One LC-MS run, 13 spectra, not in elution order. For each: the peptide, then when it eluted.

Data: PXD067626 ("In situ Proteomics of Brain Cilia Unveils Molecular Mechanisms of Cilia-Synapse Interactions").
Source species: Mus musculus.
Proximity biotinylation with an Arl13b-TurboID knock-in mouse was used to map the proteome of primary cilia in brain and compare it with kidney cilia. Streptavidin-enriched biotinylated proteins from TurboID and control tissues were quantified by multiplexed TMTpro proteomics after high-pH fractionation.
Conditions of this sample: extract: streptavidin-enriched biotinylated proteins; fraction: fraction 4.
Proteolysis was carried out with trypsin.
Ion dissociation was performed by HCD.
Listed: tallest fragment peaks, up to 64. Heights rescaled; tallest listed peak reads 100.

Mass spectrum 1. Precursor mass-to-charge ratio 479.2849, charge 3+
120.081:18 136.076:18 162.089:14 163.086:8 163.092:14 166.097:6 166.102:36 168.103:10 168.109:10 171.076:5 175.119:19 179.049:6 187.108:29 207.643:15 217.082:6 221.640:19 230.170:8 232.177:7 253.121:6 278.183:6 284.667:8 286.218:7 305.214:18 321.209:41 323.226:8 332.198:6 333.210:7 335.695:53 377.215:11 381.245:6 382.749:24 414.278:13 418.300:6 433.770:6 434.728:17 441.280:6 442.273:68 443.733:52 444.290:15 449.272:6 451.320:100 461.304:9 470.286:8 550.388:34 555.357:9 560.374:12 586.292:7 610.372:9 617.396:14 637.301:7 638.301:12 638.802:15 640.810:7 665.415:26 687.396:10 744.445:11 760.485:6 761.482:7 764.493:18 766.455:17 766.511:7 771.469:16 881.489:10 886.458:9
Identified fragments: 451.320 (y1), 550.388 (y2), 665.415 (y3), 333.210 (y3^2+), 881.489 (y5), 332.198 (y6^3+), 442.273 (b1), 221.640 (b1^2+), 555.357 (b2), 278.183 (b2^2+), 335.695 (b3^2+), 886.458 (b5), 443.733 (b5^2+), 377.215 (b4-H2O^2+), 434.728 (b5-H2O^2+), 414.278 (a1), 217.082 (int(DT)), 305.214 (whole tag)
Matches:
- [TMTpro]-HLDTDVK[TMTpro]	95%
Retention time: 28.7 min

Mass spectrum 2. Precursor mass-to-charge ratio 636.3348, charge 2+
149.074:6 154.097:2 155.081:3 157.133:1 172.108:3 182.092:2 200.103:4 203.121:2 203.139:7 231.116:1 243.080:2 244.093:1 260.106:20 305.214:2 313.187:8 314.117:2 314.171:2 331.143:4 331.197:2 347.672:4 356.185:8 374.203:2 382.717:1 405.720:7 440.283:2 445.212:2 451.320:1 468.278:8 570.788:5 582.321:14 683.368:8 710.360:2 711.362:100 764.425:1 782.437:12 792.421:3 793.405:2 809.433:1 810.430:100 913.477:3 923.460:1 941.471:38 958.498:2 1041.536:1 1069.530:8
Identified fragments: 203.139 (y2), 331.197 (y3), 468.278 (b1), 582.321 (b2), 711.362 (b3), 810.430 (b4), 941.471 (b5), 1069.530 (b6), 313.187 (y3-H2O), 314.171 (y3-NH3), 445.212 (y4-NH3), 792.421 (b4-H2O), 793.405 (b4-NH3), 923.460 (b5-H2O), 440.283 (a1), 683.368 (a3), 782.437 (a4), 913.477 (a5), 1041.536 (a6), 172.108 (int(QA-CO)), 200.103 (int(QA)), 203.121 (int(VM-CO)), 231.116 (int(VM)), 244.093 (int(NE)), 260.106 (int(MQ)), 331.143 (int(MQA)), 305.214 (whole tag)
Matches:
- [TMTpro]-YNEVMQAL	99%
Retention time: 70.6 min

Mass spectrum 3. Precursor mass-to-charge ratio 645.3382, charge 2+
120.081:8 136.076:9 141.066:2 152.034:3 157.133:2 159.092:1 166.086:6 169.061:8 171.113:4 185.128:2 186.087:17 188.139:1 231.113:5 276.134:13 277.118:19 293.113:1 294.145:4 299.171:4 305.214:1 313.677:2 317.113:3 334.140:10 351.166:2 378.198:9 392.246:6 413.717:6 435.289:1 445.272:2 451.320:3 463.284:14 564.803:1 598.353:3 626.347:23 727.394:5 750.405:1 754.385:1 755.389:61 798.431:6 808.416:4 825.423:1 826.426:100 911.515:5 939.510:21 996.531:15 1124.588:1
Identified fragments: 166.086 (y1), 294.145 (y2), 351.166 (y3), 392.246 (b1), 463.284 (b2), 626.347 (b3), 755.389 (b4), 826.426 (b5), 939.510 (b6), 996.531 (b7), 1124.588 (b8), 276.134 (y2-H2O), 277.118 (y2-NH3), 334.140 (y3-NH3), 445.272 (b2-H2O), 808.416 (b5-H2O), 435.289 (a2), 598.353 (a3), 727.394 (a4), 798.431 (a5), 911.515 (a6), 157.133 (int(AL-CO)), 171.113 (int(LG)), 185.128 (int(AL)), 186.087 (int(GQ)), 293.113 (int(YE)), 299.171 (int(LGQ)), 120.081 (immonium F), 136.076 (immonium Y), 305.214 (whole tag)
Matches:
- [TMTpro]-SAYEALGQF	99%
Retention time: 68.4 min

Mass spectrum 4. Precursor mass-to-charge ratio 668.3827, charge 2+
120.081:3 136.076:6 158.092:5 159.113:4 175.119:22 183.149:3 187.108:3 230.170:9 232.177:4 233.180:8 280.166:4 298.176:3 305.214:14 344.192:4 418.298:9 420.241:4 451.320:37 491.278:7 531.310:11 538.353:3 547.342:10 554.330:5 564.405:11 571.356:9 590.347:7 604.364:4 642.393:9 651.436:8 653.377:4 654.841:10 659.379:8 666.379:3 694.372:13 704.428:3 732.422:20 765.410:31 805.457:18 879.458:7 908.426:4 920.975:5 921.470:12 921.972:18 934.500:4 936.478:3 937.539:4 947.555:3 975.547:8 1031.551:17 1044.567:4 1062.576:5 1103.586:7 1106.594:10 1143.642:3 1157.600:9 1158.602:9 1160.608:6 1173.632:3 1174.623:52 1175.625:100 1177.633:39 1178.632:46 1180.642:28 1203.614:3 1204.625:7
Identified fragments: 175.119 (y1), 571.356 (y5), 642.393 (y6), 805.457 (y7), 934.500 (y8), 531.310 (b2), 694.372 (b3), 765.410 (b4), 975.547 (b6), 1062.576 (b7), 158.092 (y1-NH3), 344.192 (y3-NH3), 554.330 (y5-NH3), 1044.567 (b7-H2O), 1143.642 (b8-H2O), 666.379 (a3), 947.555 (a6), 659.379 (precursor-H2O^2+), 280.166 (int(PIS-H2O)), 298.176 (int(PIS)), 136.076 (immonium Y), 305.214 (whole tag)
Matches:
- [TMTpro]-PEYAPISVR	99%
Retention time: 43.0 min

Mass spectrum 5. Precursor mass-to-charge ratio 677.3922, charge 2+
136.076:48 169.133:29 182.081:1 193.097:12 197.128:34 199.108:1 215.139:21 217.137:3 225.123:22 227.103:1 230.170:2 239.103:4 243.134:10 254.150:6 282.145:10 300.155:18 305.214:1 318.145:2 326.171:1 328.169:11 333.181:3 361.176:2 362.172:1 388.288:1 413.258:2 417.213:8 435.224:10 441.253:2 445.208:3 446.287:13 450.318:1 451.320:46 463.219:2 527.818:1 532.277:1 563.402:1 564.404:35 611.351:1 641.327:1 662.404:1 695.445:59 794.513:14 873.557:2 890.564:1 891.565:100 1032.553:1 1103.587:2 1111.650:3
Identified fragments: 451.320 (y1), 564.404 (y2), 695.445 (y3), 794.513 (y4), 891.565 (y5), 446.287 (y5^2+), 527.818 (y6^2+), 1111.650 (y7), 243.134 (b2), 300.155 (b3), 463.219 (b4), 225.123 (b2-H2O), 282.145 (b3-H2O), 445.208 (b4-H2O), 641.327 (b6-H2O), 215.139 (a2), 435.224 (a4), 169.133 (int(PV-CO)), 197.128 (int(PV)), 318.145 (int(GYP)), 328.169 (int(PVM)), 417.213 (int(GYPV)), 441.253 (int(PVMI)), 136.076 (immonium Y), 305.214 (whole tag)
Matches:
- EIGYPVMIK[TMTpro]	99%
Retention time: 63.6 min

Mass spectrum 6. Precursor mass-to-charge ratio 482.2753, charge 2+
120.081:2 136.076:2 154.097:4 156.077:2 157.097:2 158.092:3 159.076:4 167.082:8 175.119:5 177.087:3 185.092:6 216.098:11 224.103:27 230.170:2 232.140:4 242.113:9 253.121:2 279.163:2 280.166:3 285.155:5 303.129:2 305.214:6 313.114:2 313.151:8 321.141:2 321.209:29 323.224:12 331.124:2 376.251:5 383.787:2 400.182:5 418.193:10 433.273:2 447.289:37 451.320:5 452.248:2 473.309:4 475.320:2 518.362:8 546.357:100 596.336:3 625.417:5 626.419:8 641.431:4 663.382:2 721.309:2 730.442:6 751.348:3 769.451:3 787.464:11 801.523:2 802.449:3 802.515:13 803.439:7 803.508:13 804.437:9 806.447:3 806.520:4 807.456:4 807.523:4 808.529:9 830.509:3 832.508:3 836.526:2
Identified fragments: 177.087 (y2), 321.141 (y4), 418.193 (y5), 376.251 (b1), 447.289 (b2), 546.357 (b3), 730.442 (b5), 787.464 (b6), 159.076 (y2-H2O), 216.098 (y3-H2O), 303.129 (y4-H2O), 400.182 (y5-H2O), 769.451 (b6-H2O), 518.362 (a3), 157.097 (int(PS-CO)), 167.082 (int(PS-H2O)), 185.092 (int(PS)), 224.103 (int(PSG-H2O)), 242.113 (int(PSG)), 313.151 (int(PSGA)), 305.214 (whole tag)
Matches:
- [TMTpro]-AAVPSGAS	99%
Retention time: 16.6 min

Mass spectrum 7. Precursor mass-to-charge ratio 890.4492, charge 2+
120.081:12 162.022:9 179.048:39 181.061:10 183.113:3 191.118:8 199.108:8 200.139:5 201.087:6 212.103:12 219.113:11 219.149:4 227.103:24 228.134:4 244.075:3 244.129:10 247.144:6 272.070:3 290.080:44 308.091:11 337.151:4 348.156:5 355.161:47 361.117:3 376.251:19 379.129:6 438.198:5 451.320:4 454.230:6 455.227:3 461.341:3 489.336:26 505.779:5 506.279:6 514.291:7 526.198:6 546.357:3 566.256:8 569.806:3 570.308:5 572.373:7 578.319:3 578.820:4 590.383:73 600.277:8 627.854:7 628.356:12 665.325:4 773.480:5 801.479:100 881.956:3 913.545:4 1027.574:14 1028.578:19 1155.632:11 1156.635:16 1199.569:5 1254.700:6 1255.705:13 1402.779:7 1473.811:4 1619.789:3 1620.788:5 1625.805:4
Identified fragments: 179.048 (y1), 308.091 (y2), 379.129 (y3), 526.198 (y4), 376.251 (b1), 489.336 (b2), 590.383 (b3), 801.479 (b5), 1027.574 (b7), 1155.632 (b8), 1254.700 (b9), 290.080 (y2-H2O), 361.117 (y3-H2O), 572.373 (b3-H2O), 461.341 (a2), 773.480 (a5), 191.118 (int(FA-CO)), 199.108 (int(TP)), 200.139 (int(QV-CO)), 201.087 (int(AE)), 212.103 (int(PN)), 219.113 (int(FA)), 219.149 (int(VF-CO)), 227.103 (int(PE)), 228.134 (int(QV)), 247.144 (int(VF)), 337.151 (int(PEQ-H2O)), 348.156 (int(FAE)), 355.161 (int(PEQ)), 438.198 (int(PNPE)), 454.230 (int(PEQV)), 566.256 (int(PNPEQ)), 665.325 (int(PNPEQV)), 120.081 (immonium F)
Matches:
- [TMTpro]-AITPNPEQVFAEC[Carbamidomethyl]	99%
Retention time: 71.8 min

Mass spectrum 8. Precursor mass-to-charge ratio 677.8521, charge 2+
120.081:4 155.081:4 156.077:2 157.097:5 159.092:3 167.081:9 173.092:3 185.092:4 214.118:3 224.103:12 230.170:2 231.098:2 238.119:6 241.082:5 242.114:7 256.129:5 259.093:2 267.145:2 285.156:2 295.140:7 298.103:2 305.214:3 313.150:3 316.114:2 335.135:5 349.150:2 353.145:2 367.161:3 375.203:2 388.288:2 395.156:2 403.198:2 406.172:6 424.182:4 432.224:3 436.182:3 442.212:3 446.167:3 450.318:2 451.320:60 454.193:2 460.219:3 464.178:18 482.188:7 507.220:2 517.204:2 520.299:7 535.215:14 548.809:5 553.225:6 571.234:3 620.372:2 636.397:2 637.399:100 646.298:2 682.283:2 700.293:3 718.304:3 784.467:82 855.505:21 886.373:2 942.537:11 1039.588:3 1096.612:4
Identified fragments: 451.320 (y1), 637.399 (y2), 784.467 (y3), 855.505 (y4), 942.537 (y5), 1039.588 (y6), 520.299 (y6^2+), 1096.612 (y7), 548.809 (y7^2+), 259.093 (b2), 316.114 (b3), 571.234 (b6), 718.304 (b7), 620.372 (y2-NH3), 241.082 (b2-H2O), 298.103 (b3-H2O), 395.156 (b4-H2O), 482.188 (b5-H2O), 553.225 (b6-H2O), 700.293 (b7-H2O), 886.373 (b8-H2O), 231.098 (a2), 155.081 (int(GP)), 157.097 (int(PS-CO)), 167.081 (int(PS-H2O)), 185.092 (int(PS)), 224.103 (int(GPS-H2O)), 238.119 (int(PSA-H2O)), 242.114 (int(GPS)), 256.129 (int(PSA)), 313.150 (int(GPSA)), 403.198 (int(PSAF)), 120.081 (immonium F), 159.092 (immonium W), 305.214 (whole tag)
Matches:
- EEGPSAFWK[TMTpro]	99%
Retention time: 52.5 min

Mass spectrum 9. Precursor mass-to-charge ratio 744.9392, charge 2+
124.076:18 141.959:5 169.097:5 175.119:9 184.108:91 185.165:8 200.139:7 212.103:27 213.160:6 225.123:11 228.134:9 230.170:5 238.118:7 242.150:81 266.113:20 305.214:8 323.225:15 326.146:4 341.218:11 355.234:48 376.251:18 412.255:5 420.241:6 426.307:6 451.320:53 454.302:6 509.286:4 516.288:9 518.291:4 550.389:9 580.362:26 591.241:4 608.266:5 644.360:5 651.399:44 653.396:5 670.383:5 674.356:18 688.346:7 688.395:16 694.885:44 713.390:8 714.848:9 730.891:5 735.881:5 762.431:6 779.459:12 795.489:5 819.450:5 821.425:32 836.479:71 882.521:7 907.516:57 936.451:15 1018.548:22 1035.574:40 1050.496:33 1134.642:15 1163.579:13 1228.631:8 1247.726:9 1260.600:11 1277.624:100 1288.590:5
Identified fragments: 451.320 (y1), 580.362 (y2), 651.399 (y3), 779.459 (y4), 836.479 (y5), 907.516 (y6), 1035.574 (y7), 518.291 (y7^2+), 1134.642 (y8), 1247.726 (y9), 688.395 (y10^2+), 242.150 (b2), 355.234 (b3), 454.302 (b4), 653.396 (b6), 762.431 (y4-NH3), 819.450 (y5-NH3), 1018.548 (y7-NH3), 509.286 (y7-H2O^2+), 225.123 (b2-NH3), 426.307 (a4), 185.165 (int(LV-CO)), 200.139 (int(VQ-CO)), 213.160 (int(LV)), 228.134 (int(VQ)), 341.218 (int(QLV)), 412.255 (int(LVQA)), 305.214 (whole tag)
Matches:
- LQLVQAGQAEK[TMTpro]	99%
Retention time: 35.2 min

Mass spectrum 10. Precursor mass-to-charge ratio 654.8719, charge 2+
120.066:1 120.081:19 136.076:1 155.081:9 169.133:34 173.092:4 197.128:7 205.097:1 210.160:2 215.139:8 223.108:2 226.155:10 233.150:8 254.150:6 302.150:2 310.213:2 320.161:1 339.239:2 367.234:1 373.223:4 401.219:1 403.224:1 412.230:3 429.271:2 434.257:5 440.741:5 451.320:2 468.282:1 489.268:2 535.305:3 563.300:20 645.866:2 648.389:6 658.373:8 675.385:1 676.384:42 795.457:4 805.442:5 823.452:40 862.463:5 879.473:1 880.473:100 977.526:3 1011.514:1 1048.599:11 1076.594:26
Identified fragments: 120.066 (y1), 233.150 (y2), 429.271 (y4), 434.257 (b1), 563.300 (b2), 676.384 (b3), 823.452 (b4), 880.473 (b5), 977.526 (b6), 1076.594 (b7), 215.139 (y2-H2O), 468.282 (y5-H2O), 658.373 (b3-H2O), 805.442 (b4-H2O), 862.463 (b5-H2O), 535.305 (a2), 648.389 (a3), 795.457 (a4), 1048.599 (a7), 645.866 (precursor-H2O^2+), 155.081 (int(GP)), 169.133 (int(PV-CO)), 197.128 (int(PV)), 205.097 (int(FG)), 254.150 (int(GPV)), 302.150 (int(FGP)), 310.213 (int(PVL)), 367.234 (int(GPVL)), 401.219 (int(FGPV)), 120.081 (immonium F)
Matches:
- [TMTpro]-EEIFGPVLT	99%
Retention time: 75.8 min

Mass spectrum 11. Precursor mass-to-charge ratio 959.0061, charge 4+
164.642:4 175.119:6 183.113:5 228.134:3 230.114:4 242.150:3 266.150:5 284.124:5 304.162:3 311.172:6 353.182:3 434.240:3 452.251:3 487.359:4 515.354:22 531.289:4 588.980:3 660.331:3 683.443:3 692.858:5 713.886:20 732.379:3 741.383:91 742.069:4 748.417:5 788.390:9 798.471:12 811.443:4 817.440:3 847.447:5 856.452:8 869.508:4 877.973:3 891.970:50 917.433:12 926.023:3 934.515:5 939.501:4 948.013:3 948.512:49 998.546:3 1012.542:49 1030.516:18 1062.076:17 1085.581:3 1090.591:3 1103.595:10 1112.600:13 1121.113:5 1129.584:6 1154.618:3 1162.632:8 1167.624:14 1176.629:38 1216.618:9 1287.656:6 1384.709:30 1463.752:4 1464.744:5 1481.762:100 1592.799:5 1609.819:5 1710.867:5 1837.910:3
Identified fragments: 175.119 (y1), 304.162 (y2), 531.289 (y4), 266.150 (y4^2+), 660.331 (y5), 788.390 (y6), 917.433 (y7), 1030.516 (y8), 1129.584 (y9), 1216.618 (y10), 1287.656 (y11), 1384.709 (y12), 692.858 (y12^2+), 1481.762 (y13), 741.383 (y13^2+), 1609.819 (y14), 1710.867 (y15), 515.354 (b2), 683.443 (b4), 798.471 (b5), 869.508 (b6), 1085.581 (b8), 713.886 (b11^2+), 856.452 (b14^2+), 891.970 (b15^2+), 948.512 (b16^2+), 1012.542 (b17^2+), 1062.076 (b18^2+), 1112.600 (b19^2+), 1176.629 (b20^2+), 1463.752 (y13-H2O), 1464.744 (y13-NH3), 732.379 (y13-H2O^2+), 1592.799 (y14-NH3), 847.447 (b14-H2O^2+), 939.501 (b16-H2O^2+), 1103.595 (b19-H2O^2+), 1167.624 (b20-H2O^2+), 487.359 (a2), 228.134 (int(QV)), 230.114 (int(TQ)), 242.150 (int(IQ)), 284.124 (int(PAD)), 353.182 (int(PPAS)), 452.251 (int(PPASV))
Matches:
- [TMTpro]-PLPADASEQGRPSTAIQVTQPPASVLEQEQVER	99%
Retention time: 68.9 min

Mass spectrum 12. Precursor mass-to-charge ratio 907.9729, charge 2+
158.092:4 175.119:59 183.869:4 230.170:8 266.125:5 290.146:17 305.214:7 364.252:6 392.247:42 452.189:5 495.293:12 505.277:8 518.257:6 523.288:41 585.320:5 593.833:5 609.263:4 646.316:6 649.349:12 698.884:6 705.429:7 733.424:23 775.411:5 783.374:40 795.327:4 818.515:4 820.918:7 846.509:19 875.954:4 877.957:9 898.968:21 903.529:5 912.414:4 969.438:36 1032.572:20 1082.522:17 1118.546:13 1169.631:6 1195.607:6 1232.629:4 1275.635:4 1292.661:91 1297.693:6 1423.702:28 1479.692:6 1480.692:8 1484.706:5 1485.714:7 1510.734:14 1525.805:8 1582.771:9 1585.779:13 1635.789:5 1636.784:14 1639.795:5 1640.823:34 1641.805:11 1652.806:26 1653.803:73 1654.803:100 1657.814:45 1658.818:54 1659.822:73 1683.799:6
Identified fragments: 175.119 (y1), 290.146 (y2), 518.257 (y4), 646.316 (y5), 783.374 (y6), 912.414 (y7), 969.438 (y8), 1082.522 (y9), 1195.607 (y10), 1292.661 (y11), 1423.702 (y12), 392.247 (b1), 523.288 (b2), 733.424 (b4), 846.509 (b5), 903.529 (b6), 1032.572 (b7), 1169.631 (b8), 585.320 (b8^2+), 1297.693 (b9), 649.349 (b9^2+), 698.884 (b10^2+), 1525.805 (b11), 1640.823 (b12), 820.918 (b12^2+), 158.092 (y1-NH3), 1275.635 (y11-NH3), 505.277 (b2-H2O), 364.252 (a1), 495.293 (a2), 705.429 (a4), 818.515 (a5), 898.968 (precursor-H2O^2+), 266.125 (int(HQ)), 452.189 (int(GEHQ)), 305.214 (whole tag)
Matches:
- [TMTpro]-SMPLIGEHQVEDR	99%
Retention time: 42.6 min

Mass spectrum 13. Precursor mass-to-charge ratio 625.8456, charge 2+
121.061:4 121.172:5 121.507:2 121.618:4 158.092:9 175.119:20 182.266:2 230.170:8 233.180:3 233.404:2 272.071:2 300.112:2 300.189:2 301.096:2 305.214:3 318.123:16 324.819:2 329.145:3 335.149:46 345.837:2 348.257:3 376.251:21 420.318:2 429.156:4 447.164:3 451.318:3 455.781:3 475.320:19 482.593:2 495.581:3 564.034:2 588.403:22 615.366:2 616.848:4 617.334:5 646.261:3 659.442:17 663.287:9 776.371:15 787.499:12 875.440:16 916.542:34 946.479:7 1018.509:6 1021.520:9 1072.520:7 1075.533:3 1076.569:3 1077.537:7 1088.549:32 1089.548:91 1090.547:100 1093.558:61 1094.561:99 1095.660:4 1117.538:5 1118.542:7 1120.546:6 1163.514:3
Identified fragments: 175.119 (y1), 335.149 (y2), 663.287 (y5), 776.371 (y6), 875.440 (y7), 376.251 (b1), 475.320 (b2), 588.403 (b3), 659.442 (b4), 787.499 (b5), 916.542 (b6), 1076.569 (b7), 158.092 (y1-NH3), 318.123 (y2-NH3), 447.164 (y3-NH3), 646.261 (y5-NH3), 348.257 (a1), 617.334 (precursor-NH3^2+), 329.145 (int(AQE)), 305.214 (whole tag)
Matches:
- [TMTpro]-AVLAQEC[Carbamidomethyl]R	99%
Retention time: 21.4 min